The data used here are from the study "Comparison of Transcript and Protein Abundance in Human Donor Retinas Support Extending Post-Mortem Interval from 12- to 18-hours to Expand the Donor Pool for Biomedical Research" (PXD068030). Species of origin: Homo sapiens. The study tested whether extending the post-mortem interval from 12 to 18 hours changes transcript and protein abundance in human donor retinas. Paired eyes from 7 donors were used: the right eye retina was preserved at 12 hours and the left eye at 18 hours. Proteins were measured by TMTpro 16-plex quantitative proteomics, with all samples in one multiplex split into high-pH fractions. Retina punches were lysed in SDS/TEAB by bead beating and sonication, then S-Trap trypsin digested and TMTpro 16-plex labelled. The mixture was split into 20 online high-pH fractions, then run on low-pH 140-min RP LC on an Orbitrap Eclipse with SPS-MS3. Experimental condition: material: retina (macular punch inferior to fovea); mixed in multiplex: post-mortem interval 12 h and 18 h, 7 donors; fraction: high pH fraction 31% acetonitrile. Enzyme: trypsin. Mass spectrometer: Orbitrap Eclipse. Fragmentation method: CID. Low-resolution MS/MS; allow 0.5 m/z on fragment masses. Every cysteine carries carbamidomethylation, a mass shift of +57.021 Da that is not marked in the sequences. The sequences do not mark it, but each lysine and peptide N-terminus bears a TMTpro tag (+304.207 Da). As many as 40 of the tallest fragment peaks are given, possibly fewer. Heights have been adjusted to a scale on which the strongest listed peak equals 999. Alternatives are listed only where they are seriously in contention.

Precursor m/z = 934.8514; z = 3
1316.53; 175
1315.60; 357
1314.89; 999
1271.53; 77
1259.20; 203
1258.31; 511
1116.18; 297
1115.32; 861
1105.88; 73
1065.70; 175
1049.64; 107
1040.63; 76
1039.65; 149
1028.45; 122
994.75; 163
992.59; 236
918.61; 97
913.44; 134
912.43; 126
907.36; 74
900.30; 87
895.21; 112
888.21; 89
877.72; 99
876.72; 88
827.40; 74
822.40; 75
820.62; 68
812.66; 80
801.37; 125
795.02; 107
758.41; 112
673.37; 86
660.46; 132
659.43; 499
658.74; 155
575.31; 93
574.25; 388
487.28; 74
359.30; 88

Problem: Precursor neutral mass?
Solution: Evaluating 3 × (m/z − 1.00728) gives 2801.532 Da.

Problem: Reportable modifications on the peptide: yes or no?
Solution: None.

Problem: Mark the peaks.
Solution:
| m/z | ion |
|---|---|
| 359.30 | y3 +AIR |
| 487.28 | y4 +Q |
| 574.25 | y5 +S |
| 673.37 | y6 +V |
| 801.37 | y7 +Q |
| 1028.45 | y9 +VQ |
| 1271.53 | y12 +GGE |
| 659.43 | b3 +QLI |
| 827.40 | b5 +PA |
| 1039.65 | b7 +LV |
| 795.02 | b12^2 |
| 888.21 | b14^2 +GE |
| 1065.70 | b17^2 +VQQ |
| 1115.32 | b18^2 +V |
| 1258.31 | b21^2 +SQA |
| 1314.89 | b22^2 +I |
| 912.43 | y8-NH3 |
| 992.59 | b16-H2O^2 |
| 575.31 | y5 iso1 |
| 660.46 | b3 iso1 |
| 1040.63 | b7 iso1 |

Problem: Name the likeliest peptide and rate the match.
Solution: QLIPALVNYSQGGEVQQVSQAIR
How sure: 99%
Other contenders: n/a